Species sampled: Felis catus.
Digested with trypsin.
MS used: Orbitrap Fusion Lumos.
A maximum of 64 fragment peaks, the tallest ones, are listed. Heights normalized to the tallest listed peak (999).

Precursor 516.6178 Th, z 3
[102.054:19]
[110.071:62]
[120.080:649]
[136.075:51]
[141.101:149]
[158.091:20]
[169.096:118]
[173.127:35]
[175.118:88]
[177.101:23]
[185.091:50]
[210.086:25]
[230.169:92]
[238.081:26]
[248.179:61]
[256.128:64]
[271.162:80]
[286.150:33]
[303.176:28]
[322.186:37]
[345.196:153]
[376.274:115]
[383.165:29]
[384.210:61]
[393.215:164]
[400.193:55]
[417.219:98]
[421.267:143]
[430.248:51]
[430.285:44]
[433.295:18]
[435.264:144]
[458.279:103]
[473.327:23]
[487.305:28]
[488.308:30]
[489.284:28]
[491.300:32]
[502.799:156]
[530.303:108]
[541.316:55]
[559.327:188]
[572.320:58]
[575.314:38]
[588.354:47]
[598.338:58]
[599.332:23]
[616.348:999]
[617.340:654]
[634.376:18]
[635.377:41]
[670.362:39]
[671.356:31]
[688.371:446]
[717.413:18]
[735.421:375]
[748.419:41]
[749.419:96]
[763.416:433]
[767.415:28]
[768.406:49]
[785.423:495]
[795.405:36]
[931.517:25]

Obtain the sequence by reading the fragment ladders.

The 3+ precursor ion, m/z 516.6178, has neutral mass 1546.832 Da.

Start at 19.018 (water plus a proton) and follow the y series from the C-terminus:
y1 175.118: +156.100 = R
y2 303.176: +128.058 = Q
y3 417.219: +114.043 = N
y4 530.303: +113.084 = L/I
y5 617.340: +87.037 = S
y6 688.371: +71.031 = A
y7 785.423: +97.052 = P
From the final y ion to the full peptide (MH+): 762.42 = residues not identified by this step

b series read N-terminus first; origin at a proton (1.007):
b1 345.196: +344.189 = D with the terminal +229.16
b2 458.279: +113.083 = L/I
b3 559.327: +101.048 = T
b4 616.348: +57.021 = G
b5 763.416: +147.068 = F

The matched sequence, [TMT6plex]-DLTGFPASLNQR, has a theoretical mass of 1546.831 Da. The mass differences alone cannot distinguish L from I.

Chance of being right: 99%
Fragment annotation: 120.08 is immonium F, 141.10 is int(PA-CO), 158.09 is y1-NH3, 169.10 is int(PA), 175.12 is y1, 230.17 is cleaved tag, 256.13 is int(PAS), 286.15 is y2-NH3, 303.18 is y2, 345.20 is b1, 384.21 is y7-H2O 2+, 393.22 is y7 2+, 400.19 is y3-NH3, 417.22 is y3, 430.29 is a2, 458.28 is b2, 530.30 is y4, 541.32 is b3-H2O, 559.33 is b3, 588.35 is a4, 598.34 is b4-H2O, 616.35 is b4, 617.34 is y5, 670.36 is y6-H2O, 688.37 is y6, 735.42 is a5, 763.42 is b5, 767.42 is y7-H2O, 785.42 is y7